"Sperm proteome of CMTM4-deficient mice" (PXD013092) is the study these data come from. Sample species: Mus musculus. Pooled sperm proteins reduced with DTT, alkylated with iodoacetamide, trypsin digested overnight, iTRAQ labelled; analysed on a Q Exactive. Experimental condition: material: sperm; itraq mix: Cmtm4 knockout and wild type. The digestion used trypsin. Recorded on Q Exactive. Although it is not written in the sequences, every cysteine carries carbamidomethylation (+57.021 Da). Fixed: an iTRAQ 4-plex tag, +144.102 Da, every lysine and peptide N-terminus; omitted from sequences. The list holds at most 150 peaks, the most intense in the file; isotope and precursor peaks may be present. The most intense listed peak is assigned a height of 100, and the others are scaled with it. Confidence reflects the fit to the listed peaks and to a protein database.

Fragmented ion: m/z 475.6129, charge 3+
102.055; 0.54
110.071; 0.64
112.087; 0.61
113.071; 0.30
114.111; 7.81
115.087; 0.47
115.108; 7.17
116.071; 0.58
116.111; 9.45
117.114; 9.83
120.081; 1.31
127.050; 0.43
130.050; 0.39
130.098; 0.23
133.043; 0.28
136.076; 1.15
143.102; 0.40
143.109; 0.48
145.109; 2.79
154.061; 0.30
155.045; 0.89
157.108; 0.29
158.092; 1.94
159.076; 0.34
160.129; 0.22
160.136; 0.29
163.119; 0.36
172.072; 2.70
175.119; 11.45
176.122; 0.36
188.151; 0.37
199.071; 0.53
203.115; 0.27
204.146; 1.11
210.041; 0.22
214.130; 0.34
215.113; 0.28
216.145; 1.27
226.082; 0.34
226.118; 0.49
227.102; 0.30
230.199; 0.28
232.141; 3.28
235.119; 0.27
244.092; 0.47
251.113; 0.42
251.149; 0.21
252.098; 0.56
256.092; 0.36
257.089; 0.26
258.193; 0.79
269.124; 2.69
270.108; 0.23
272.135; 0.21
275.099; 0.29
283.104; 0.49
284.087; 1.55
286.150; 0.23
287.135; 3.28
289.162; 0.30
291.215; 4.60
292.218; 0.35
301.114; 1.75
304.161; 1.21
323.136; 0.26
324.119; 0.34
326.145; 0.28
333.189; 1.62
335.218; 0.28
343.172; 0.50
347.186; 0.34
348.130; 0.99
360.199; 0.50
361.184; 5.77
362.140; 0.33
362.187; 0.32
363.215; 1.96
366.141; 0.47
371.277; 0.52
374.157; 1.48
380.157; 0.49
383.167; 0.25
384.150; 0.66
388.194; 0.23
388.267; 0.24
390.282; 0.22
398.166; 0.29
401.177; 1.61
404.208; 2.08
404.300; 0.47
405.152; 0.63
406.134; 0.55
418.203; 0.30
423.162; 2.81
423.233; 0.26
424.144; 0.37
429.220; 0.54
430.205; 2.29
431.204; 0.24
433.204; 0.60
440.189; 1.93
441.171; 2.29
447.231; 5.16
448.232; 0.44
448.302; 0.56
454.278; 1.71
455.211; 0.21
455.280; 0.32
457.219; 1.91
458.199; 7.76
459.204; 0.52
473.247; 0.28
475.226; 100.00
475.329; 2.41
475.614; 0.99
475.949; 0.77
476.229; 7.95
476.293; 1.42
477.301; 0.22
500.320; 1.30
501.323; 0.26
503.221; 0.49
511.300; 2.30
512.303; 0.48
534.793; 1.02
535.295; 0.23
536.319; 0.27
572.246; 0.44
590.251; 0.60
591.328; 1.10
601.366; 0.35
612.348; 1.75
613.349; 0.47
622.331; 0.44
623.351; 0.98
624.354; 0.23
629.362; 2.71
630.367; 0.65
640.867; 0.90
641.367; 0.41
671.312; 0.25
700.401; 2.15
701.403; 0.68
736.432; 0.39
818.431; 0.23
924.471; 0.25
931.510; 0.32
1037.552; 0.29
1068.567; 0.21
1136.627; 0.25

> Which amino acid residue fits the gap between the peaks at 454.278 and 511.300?
The interval measures 57.022 and matches glycine (G), residue mass 57.021.

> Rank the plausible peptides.
LLEEALTGYK (0.99)

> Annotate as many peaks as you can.
y1 291.22, y2 454.28, y3 511.30, y4 612.35, y5++ 363.22, b1 258.19, b2 371.28, b3 500.32, b4 629.36, b5 700.40, a1 230.20, a4 601.37, precursor+++ 475.61, imm E 102.06, imm Y 136.08, tag ion 145.11, reporter ion 114.11, reporter ion 115.11, reporter ion 116.11, reporter ion 117.11, y1 M+1 292.22, y2 M+1 455.28, precursor+++ M+1 475.95, b3 M+1 501.32, y3 M+1 512.30, y4 M+1 613.35, b4 M+1 630.37, b5 M+1 701.40

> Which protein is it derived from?
Sperm flagellar protein 2 (Spef2, Q8C9J3), residues 669 to 678.